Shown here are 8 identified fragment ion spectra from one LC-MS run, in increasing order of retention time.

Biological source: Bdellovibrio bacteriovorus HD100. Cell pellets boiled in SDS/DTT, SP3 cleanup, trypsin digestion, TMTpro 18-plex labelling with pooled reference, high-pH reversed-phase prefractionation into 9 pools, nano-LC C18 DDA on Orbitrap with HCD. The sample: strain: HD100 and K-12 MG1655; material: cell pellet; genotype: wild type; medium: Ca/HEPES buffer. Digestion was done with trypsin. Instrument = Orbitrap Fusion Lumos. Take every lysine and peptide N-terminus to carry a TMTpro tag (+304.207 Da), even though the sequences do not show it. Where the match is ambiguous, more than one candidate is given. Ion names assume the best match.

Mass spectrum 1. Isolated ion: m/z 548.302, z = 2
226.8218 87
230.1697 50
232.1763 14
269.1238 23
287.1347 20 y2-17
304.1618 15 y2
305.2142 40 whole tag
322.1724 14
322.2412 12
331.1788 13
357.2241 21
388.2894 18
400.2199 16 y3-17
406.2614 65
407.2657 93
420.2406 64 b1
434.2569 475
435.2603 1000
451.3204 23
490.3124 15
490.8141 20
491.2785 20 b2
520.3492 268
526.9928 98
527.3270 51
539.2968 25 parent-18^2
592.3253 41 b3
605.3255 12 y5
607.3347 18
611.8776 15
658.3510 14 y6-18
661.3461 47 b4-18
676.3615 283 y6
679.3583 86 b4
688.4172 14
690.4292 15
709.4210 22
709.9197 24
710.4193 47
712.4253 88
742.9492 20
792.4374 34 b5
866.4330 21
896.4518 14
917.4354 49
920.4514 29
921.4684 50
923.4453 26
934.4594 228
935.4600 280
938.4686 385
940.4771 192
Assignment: DATSLER, 0.99
Mods: only the fixed ones
Explained intensity: 16%
Bond coverage: 5 of 6
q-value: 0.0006
Taxon: Bdellovibrio bacteriovorus
Measured neutral mass: 1094.589 Da

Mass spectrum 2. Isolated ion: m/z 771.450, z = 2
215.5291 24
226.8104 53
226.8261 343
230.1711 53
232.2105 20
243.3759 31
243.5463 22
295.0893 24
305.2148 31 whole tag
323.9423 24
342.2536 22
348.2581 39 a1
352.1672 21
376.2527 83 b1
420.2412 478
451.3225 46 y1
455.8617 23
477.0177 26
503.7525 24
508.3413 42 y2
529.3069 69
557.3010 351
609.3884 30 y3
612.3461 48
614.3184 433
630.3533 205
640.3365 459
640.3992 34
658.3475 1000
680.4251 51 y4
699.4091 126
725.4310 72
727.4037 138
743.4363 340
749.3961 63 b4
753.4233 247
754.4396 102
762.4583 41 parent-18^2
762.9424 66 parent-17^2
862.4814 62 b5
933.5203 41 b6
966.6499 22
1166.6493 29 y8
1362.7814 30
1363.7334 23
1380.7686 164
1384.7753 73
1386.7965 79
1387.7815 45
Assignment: AMQNLATGK, 0.90
Mods: only the fixed ones
Explained intensity: 11%
Bond coverage: 6 of 8
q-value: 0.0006
Taxon: Bdellovibrio bacteriovorus
Measured neutral mass: 1540.885 Da

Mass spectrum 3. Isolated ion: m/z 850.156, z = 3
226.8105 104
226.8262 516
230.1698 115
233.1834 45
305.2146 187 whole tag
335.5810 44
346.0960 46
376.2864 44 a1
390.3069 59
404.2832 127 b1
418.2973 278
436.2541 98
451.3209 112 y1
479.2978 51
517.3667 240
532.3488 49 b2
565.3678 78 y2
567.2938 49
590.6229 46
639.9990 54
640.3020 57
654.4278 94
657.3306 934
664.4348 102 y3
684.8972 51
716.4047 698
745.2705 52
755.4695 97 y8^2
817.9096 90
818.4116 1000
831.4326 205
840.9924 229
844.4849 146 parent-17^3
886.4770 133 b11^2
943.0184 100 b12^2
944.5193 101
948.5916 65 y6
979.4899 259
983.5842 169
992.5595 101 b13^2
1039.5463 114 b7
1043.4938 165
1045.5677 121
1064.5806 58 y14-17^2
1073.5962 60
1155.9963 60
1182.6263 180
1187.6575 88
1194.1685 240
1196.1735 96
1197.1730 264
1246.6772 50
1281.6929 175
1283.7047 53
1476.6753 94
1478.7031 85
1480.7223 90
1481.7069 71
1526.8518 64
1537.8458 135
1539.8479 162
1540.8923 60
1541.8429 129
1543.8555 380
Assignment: VQGFSTDEKGNIVNK, 0.90
Mods: only the fixed ones
Explained intensity: 15%
Bond coverage: 8 of 14
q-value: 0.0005
Taxon: Bdellovibrio bacteriovorus
Measured neutral mass: 2547.446 Da

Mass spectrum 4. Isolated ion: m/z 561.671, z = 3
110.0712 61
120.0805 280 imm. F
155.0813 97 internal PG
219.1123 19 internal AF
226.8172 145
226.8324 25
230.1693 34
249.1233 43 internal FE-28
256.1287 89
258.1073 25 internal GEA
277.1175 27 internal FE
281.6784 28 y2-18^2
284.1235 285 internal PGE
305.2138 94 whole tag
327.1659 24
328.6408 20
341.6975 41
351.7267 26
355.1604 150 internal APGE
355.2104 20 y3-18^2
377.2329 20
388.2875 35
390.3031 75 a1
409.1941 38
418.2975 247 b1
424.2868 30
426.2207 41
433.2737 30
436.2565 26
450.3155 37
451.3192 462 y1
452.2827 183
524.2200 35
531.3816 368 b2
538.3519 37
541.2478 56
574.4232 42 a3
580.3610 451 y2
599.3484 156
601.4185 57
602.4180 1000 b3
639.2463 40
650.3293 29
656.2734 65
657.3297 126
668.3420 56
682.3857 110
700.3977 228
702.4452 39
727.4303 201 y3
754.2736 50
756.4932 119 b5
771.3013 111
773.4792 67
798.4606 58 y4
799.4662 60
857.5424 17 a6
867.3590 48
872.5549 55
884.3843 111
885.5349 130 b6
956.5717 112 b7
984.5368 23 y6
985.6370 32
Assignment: ILAPGEAFEK, 0.99
Mods: only the fixed ones
Explained intensity: 64%
Bond coverage: 9 of 9
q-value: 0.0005
Taxon: Bdellovibrio bacteriovorus
Measured neutral mass: 1681.991 Da

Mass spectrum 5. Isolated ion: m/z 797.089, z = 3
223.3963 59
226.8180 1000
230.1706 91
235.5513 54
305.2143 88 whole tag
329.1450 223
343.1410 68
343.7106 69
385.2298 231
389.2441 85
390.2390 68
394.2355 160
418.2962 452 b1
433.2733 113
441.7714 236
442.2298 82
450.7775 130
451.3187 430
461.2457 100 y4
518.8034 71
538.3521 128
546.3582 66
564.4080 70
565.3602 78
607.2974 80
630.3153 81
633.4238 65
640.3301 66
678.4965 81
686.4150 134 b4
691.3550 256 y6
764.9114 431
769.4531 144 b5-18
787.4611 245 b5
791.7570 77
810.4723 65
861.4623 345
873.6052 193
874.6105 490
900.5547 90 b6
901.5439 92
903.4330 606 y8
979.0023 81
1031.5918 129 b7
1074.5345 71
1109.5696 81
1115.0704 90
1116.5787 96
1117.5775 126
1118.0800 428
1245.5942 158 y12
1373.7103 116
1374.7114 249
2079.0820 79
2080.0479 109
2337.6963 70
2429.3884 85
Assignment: LPGNTLMIGDGIPDMVSAQR, 0.90
Mods: only the fixed ones
Explained intensity: 25%
Bond coverage: 9 of 19
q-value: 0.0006
Taxon: Bdellovibrio bacteriovorus
Measured neutral mass: 2388.245 Da

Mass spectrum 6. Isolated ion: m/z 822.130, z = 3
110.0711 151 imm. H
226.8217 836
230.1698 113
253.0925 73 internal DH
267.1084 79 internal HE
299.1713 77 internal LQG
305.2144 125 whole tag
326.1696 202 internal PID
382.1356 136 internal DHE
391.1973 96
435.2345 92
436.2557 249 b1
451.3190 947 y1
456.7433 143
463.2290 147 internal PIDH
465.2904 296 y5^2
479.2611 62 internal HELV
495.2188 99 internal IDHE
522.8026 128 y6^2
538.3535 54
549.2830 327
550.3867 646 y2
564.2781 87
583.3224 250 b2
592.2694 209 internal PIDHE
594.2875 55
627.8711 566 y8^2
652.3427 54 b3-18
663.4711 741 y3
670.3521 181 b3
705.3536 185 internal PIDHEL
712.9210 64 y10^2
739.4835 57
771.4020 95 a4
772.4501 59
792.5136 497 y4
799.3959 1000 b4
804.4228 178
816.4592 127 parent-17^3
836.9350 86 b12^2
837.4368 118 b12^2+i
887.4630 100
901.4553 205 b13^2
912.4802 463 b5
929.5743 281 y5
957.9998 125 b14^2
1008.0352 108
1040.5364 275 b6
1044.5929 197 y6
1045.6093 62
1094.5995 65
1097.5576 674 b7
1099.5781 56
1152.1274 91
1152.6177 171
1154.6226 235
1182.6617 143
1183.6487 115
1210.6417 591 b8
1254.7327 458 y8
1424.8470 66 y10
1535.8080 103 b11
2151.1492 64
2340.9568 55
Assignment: MFSELQGLPIDHELVK, 0.99
Mods: only the fixed ones
Explained intensity: 77%
Bond coverage: 14 of 15
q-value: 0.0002
Taxon: Bdellovibrio bacteriovorus
Measured neutral mass: 2463.368 Da

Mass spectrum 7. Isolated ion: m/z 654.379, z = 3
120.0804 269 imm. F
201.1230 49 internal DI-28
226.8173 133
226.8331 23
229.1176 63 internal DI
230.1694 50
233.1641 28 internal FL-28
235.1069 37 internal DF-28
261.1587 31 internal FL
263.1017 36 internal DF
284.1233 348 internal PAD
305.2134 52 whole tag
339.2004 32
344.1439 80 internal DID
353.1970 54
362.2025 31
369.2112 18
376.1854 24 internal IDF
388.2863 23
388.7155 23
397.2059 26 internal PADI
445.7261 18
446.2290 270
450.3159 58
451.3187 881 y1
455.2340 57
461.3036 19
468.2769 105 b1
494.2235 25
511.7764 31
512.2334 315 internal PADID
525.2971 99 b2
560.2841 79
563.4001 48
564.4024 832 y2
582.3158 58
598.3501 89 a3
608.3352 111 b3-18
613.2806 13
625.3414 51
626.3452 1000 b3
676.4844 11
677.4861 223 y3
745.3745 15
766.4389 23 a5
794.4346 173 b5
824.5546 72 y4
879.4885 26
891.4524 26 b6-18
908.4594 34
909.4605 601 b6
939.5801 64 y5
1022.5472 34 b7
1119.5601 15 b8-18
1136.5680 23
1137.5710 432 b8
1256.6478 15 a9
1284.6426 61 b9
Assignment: YGTPADIDFLIK, 0.99
Mods: only the fixed ones
Explained intensity: 84%
Bond coverage: 10 of 11
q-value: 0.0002
Taxon: Bdellovibrio bacteriovorus
Measured neutral mass: 1960.115 Da

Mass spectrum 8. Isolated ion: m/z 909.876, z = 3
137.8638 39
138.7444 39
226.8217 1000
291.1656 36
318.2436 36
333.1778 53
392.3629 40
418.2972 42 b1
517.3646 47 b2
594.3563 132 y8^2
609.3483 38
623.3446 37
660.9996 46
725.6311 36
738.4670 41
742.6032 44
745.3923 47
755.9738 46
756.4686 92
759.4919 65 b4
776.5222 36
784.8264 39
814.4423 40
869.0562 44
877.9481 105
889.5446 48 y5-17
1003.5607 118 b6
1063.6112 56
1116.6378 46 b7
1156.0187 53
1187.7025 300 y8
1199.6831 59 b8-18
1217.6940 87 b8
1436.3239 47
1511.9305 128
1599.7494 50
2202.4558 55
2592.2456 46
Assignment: LVLEEDLTPLLPPSKEIGR, 0.90
Mods: only the fixed ones
Explained intensity: 29%
Bond coverage: 7 of 18
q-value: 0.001
Taxon: Bdellovibrio bacteriovorus
Measured neutral mass: 2726.606 Da